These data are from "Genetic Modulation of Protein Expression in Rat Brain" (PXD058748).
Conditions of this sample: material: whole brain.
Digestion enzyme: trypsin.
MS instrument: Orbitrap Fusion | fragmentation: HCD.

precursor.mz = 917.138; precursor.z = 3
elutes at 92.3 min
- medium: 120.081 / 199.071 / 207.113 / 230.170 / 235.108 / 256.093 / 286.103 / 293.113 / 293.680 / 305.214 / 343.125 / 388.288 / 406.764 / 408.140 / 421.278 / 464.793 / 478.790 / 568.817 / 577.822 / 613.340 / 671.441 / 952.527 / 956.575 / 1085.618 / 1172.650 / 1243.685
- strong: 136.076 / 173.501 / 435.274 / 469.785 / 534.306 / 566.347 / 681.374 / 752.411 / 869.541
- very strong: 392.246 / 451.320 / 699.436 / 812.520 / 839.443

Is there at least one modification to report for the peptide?
Yes. Reportable: a TMTpro tag on the N-terminus and a TMTpro tag on K20.

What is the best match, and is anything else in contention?
(tmtpro)-SPPLIGSESAYEDFLSADDK(tmtpro) - high

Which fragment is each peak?
451.32 y1 +K(tmtpro), 566.35 y2 +D, 681.37 y3 +D, 752.41 y4 +A, 839.44 y5 +S, 952.53 y6 +L, 392.25 b1 +(tmtpro)-S, 699.44 b4 +PPL, 812.52 b5 +I, 869.54 b6 +G, 956.58 b7 +S, 1085.62 b8 +E, 1172.65 b9 +S, 1243.69 b10 +A, 671.44 a4, 207.11 internal AY-CO, 235.11 internal AY, 293.11 internal YE, 408.14 internal YED, 421.28 internal PPLI, 120.08 F immonium, 136.08 Y immonium, 305.21 whole tag

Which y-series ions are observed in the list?
y1, y2, y3, y4, y5 and y6.

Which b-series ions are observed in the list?
b1, b4, b5, b6, b7, b8, b9 and b10.

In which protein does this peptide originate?
Microtubule-associated protein 1B (Map1b, P15205), residues 1393 to 1412.

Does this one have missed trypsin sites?
No.